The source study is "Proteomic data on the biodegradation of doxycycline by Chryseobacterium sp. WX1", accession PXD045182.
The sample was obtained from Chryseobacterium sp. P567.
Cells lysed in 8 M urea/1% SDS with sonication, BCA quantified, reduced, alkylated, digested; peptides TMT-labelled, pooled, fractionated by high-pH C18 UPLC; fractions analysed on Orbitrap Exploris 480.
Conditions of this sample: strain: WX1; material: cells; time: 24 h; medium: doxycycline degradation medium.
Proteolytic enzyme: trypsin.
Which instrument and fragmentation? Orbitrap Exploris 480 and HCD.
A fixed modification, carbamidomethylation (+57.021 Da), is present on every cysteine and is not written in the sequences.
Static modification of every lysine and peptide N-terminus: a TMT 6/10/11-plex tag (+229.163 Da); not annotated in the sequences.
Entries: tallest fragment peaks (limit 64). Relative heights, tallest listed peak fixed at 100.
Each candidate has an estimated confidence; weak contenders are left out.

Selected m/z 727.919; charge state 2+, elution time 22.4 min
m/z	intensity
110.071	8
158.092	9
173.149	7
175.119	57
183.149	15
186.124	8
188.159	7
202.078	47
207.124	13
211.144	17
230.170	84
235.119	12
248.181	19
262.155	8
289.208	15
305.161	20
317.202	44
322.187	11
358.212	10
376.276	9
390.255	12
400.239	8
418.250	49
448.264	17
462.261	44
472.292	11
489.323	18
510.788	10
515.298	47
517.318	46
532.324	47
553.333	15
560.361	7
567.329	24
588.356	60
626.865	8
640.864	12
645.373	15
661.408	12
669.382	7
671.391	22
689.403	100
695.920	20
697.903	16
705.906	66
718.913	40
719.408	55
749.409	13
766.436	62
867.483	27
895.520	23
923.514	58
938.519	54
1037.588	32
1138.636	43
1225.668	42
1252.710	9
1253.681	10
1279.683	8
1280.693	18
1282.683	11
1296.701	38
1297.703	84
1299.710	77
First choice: STVATPHPLFR
Conf.: firm
Not ruled out: n/a
Theoretical neutral mass: 1453.8244 Da
Matched intensity: 69%
Bonds covered: 10 of 10
Order taken from the database: none
Peaks accounted for: 689.403 -> b5+, 230.170 -> whole tag, 766.436 -> y6+, 588.356 -> b4+, 923.514 -> b7+, 175.119 -> y1+, 719.408 -> p-NH3++, 938.519 -> y8+, 418.250 -> b2+, 532.324 -> y4+, 515.298 -> y4-NH3+, 517.318 -> b3+, 317.202 -> b1+, 462.261 -> b7++, 1138.636 -> y10+, 718.913 -> p-H2O++, 1037.588 -> y9+, 867.483 -> y7+, 567.329 -> b9++, 895.520 -> a7+, 671.391 -> b5-H2O+, 305.161 -> y2-NH3+, 489.323 -> a3+, 211.144 -> int. PL, 183.149 -> int. PL-CO, 289.208 -> a1+, 749.409 -> y6-NH3+, 207.124 -> int. PH-CO, 390.255 -> a2+, 235.119 -> int. PH, 661.408 -> a5+, 640.864 -> b10++, 322.187 -> y2+, 510.788 -> b8++, 358.212 -> int. PLF, 158.092 -> y1-NH3+, 400.239 -> b2-H2O+, 110.071 -> Imm-H, 669.382 -> y5+, 560.361 -> a4+